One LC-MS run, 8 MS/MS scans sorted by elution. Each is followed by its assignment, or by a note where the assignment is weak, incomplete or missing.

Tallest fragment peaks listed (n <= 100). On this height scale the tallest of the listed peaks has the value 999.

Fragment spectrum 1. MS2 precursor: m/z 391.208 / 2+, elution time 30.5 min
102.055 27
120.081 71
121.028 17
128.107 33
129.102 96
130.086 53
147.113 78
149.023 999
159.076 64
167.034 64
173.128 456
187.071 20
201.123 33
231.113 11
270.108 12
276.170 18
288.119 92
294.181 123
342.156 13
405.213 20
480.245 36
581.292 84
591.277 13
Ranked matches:
1) SLTGEFK, 0.98
Organism: Mus musculus; Neutral mass: 780.401 Da
Explained peaks: y1+ 147.113, y2+ 294.181, y4+ 480.245, y5+ 581.292, b2+ 201.123, y1-H2O+ 129.102, y1-NH3+ 130.086, y2-H2O+ 276.170, y3-H2O+ 405.213, a2+ 173.128, int TGE-H2O 270.108, int TGE 288.119, E immonium 102.055, F immonium 120.081

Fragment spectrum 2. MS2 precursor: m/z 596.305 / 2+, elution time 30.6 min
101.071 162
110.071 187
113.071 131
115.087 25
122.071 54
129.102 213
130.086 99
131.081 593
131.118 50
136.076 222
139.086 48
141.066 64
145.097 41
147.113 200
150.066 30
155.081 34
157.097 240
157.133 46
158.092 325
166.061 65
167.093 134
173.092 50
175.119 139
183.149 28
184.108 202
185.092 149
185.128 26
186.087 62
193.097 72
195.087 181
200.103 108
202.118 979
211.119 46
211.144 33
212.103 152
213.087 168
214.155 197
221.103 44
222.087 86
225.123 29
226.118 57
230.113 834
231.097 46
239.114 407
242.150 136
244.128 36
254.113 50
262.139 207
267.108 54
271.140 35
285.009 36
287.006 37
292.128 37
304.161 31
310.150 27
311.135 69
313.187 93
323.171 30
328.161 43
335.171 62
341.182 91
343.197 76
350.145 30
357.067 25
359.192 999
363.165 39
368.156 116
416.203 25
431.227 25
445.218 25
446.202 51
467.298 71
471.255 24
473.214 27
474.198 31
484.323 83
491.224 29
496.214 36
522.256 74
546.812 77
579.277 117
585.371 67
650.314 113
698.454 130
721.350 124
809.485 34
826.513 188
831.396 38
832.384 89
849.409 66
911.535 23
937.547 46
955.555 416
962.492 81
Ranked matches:
1) [Carbamidomethyl]-TAIQAAGYPDK, 0.70
Neutral mass: 1190.595 Da
Explained peaks: y1+ 147.113, y2+ 262.139, y3+ 359.192, y4+ 522.256, y5+ 579.277, y6+ 650.314, y7+ 721.350, y8+ 849.409, y9+ 962.492, b2+ 230.113, b3+ 343.197, b4+ 471.255, y1-H2O+ 129.102, y1-NH3+ 130.086, y2-H2O+ 244.128, y3-H2O+ 341.182, y8-H2O+ 831.396, y8-NH3+ 832.384, y8-H2O++ 416.203, b2-H2O+ 212.103, a1+ 131.081, a2+ 202.118, int AI-CO 157.133, int PD-CO 185.092, int AI 185.128, int QA 200.103, int PD 213.087, int IQ-CO 214.155, int IQ 242.150, int QAA 271.140, int AGY 292.128, int AIQ 313.187, int QAAG 328.161, int AAGY 363.165, Q immonium 101.071, Y immonium 136.076

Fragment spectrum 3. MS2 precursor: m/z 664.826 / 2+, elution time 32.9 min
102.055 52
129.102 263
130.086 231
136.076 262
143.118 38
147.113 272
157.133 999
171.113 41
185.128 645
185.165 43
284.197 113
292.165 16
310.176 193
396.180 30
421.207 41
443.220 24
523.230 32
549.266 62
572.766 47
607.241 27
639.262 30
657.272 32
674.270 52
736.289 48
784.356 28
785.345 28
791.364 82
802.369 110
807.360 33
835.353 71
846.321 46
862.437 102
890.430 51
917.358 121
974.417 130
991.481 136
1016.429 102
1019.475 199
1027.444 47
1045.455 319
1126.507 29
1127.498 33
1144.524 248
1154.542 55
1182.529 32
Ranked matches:
1) AIVAGDQNVEYK + a sodium ion in place of a proton (+21.982 Da) (site open), 0.90
Organism: Mus musculus; Neutral mass: 1327.637 Da
Explained peaks: y1+ 147.113, y2+ 310.176, y8+ 974.417, y9+ 1045.455, y9++ 523.230, y10+ 1144.524, y10++ 572.766, b2+ 185.128, b3+ 284.197, b6+ 549.266, b8+ 791.364, b9+ 890.430, b10+ 1019.475, b11+ 1182.529, y1-H2O+ 129.102, y1-NH3+ 130.086, y2-H2O+ 292.165, y3-H2O+ 421.207, y9-H2O+ 1027.444, y10-H2O+ 1126.507, y10-NH3+ 1127.498, a2+ 157.133, a9+ 862.437, a10+ 991.481, a11+ 1154.542, int VA-CO 143.118, int VA 171.113, E immonium 102.055, Y immonium 136.076

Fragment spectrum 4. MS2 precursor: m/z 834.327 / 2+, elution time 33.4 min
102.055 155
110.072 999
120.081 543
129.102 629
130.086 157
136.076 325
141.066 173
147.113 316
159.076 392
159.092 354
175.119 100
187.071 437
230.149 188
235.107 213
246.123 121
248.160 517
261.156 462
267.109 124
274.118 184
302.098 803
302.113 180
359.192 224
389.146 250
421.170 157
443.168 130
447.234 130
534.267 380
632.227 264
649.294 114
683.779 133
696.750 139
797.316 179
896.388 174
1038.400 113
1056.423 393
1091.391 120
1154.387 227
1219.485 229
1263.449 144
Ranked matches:
1) GEDFYC[Carbamidomethyl]VTC[Carbamidomethyl]HETK and a sodium ion in place of a proton (+21.982 Da), position not fixed by the fragments, 0.90
Organism: Mus musculus; Neutral mass: 1666.639 Da
Explained peaks: y1+ 147.113, y2+ 248.160, y6+ 797.316, y7+ 896.388, y8+ 1056.423, y9+ 1219.485, y10++ 683.779, b2+ 187.071, b3+ 302.098, y1-H2O+ 129.102, y1-NH3+ 130.086, y2-H2O+ 230.149, a2+ 159.076, E immonium 102.055, H immonium 110.072, F immonium 120.081, Y immonium 136.076

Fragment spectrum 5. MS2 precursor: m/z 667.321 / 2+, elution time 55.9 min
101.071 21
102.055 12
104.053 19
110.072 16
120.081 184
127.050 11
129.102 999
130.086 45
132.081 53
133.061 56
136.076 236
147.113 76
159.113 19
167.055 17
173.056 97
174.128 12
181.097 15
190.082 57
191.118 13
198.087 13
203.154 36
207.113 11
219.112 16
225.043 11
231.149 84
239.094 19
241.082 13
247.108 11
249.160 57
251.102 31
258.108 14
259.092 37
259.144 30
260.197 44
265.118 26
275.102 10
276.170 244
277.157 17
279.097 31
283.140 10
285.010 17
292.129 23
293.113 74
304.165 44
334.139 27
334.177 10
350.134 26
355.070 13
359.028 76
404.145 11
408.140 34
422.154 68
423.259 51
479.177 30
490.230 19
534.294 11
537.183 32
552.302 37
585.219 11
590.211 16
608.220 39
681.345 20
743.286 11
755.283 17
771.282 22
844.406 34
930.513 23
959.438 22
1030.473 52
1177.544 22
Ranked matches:
1) [Carbamidomethyl]-VFADYEEYIK, 0.90
Organism: Mus musculus; Neutral mass: 1332.627 Da
Explained peaks: y1+ 147.113, y2+ 260.197, y3+ 423.259, y4+ 552.302, y5+ 681.345, y6+ 844.406, y7+ 959.438, y8+ 1030.473, y9+ 1177.544, b2+ 304.165, b4+ 490.230, y1-NH3+ 130.086, y4-H2O+ 534.294, a1+ 129.102, a2+ 276.170, int FA-CO 191.118, int FA 219.112, int EE-H2O 241.082, int YI-CO 249.160, int DY-CO 251.102, int EE 259.092, int YE-CO 265.118, int YE-H2O 275.102, int YI 277.157, int DY 279.097, int YE 293.113, int FAD 334.139, int ADY 350.134, int YEE-H2O 404.145, int DYE 408.140, int YEE 422.154, int ADYE 479.177, int DYEE 537.183, int YEEY 585.219, E immonium 102.055, F immonium 120.081, Y immonium 136.076

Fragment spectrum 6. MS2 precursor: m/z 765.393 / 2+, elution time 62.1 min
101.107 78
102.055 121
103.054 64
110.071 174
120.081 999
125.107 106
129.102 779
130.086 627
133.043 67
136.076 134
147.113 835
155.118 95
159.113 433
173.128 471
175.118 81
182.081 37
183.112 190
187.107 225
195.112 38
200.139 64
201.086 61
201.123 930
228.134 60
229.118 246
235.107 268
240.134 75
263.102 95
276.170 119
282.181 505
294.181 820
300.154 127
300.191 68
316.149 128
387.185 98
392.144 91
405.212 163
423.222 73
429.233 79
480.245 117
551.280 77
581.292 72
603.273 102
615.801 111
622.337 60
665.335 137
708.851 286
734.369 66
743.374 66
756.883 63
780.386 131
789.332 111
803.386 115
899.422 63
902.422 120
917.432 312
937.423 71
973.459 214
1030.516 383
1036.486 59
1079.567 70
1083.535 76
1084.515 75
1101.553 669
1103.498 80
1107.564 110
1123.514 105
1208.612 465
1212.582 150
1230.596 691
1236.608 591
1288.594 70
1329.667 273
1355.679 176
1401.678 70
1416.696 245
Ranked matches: no reliable match
Neutral mass: 1528.771 Da

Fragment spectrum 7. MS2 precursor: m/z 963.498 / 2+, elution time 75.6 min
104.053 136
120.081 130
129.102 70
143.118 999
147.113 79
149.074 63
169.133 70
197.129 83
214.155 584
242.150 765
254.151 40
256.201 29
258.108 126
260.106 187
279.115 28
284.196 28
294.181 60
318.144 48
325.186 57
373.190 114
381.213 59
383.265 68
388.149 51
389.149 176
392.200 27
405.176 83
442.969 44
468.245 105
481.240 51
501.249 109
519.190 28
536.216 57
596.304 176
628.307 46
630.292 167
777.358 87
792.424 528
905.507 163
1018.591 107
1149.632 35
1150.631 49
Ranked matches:
1) [Carbamidomethyl]-LAMQEFMILPVGASSFK, 0.75
Neutral mass: 1924.981 Da
Explained peaks: y1+ 147.113, y2+ 294.181, y3+ 381.213, y4+ 468.245, y6+ 596.304, y8+ 792.424, y9+ 905.507, y10+ 1018.591, y11+ 1149.632, b2+ 242.150, b3+ 373.190, b4+ 501.249, b5+ 630.292, b6+ 777.358, y1-H2O+ 129.102, a1+ 143.118, a2+ 214.155, int PV-CO 169.133, int PV 197.129, int PVG 254.151, int QE 258.108, int MQ 260.106, int FM 279.115, int PVGA 325.186, int MQE 389.149, int FMI 392.200, int QEF 405.176, int MQEF 536.216, M immonium 104.053, F immonium 120.081, y11+ isotope 1150.631

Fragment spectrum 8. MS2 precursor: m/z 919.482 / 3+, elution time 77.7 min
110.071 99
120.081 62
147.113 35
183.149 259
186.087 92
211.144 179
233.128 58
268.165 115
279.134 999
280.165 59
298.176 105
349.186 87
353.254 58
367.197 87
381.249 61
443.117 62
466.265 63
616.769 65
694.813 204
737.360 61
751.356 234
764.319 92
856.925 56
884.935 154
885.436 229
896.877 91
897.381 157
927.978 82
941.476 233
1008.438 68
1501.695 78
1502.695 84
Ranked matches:
1) YRGEEEPFHSVGLPIGLPLSSVIPY, 0.90
Organism: Mus musculus; Neutral mass: 2755.424 Da
Explained peaks: y2+ 279.134, b6+ 764.319, b8+ 1008.438, b10++ 616.769, b12++ 694.813, b13+ 1501.695, b13++ 751.356, b16++ 884.935, b17++ 941.476, int LP-CO 183.149, int LP 211.144, int GLP 268.165, int PLS-H2O 280.165, int PLS 298.176, int GLPI 381.249, H immonium 110.071, F immonium 120.081, b16++ isotope 885.436, b13+ isotope 1502.695

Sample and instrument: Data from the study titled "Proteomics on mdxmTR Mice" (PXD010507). The sample was prepared from Mus musculus. The sample: strain: mdxmTR; material: skeletal muscle. Digestion of the proteins employed trypsin. The experiment used Q Exactive as its mass spectrometer.